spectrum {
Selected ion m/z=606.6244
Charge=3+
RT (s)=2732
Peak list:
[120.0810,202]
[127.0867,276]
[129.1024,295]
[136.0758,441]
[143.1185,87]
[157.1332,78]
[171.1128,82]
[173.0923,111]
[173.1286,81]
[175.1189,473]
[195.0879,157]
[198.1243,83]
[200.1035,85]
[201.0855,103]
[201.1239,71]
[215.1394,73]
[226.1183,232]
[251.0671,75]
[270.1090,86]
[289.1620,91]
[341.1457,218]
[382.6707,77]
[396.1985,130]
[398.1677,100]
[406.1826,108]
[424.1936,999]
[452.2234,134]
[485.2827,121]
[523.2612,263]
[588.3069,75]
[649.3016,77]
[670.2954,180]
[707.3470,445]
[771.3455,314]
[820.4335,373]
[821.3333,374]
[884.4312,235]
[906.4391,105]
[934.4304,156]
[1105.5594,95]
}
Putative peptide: HGTGAPQN[Deamidated]GILTM[Oxidation]AYNR
How sure: high
Modifications: deamidation on N8 and oxidation on M13
Elemental formula: C76H120N24O26S
Monoisotopic mass: 1816.8526 Da
Error: -0.7 ppm
Bond coverage: 11 of 16
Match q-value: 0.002
From protein: Coatomer subunit alpha (PTSG_00437, F2TWH1)
Stretches of unproven order: H1-G2, T3-A5, P6-Q7, G9-I10
Labelled peaks: 136.0758 (Imm-Y), 143.1185 (internal GI-CO), 171.1128 (internal GI), 175.1189 (y(1)), 195.0879 (b(2)), 198.1243 (internal PQ-CO), 215.1394 (internal LT), 226.1183 (internal PQ), 289.1620 (y(2)), 341.1457 (internal PQN[Deamidated]), 382.6707 (b(8)++), 396.1985 (a(5)), 398.1677 (internal PQN[Deamidated]G), 406.1826 (b(5)-H2O), 424.1936 (b(5)), 452.2234 (y(3)), 523.2612 (y(4)), 649.3016 (b(7)), 670.2954 (y(5)), 707.3470 (y(6)-CH4SO), 771.3455 (y(6)), 820.4335 (y(7)-CH4SO), 884.4312 (y(7)), 906.4391 (a(10)), 934.4304 (b(10)), 1105.5594 (y(10)-CH4SO)

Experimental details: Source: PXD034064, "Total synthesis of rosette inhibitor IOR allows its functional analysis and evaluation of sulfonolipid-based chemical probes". The digesting enzyme was trypsin.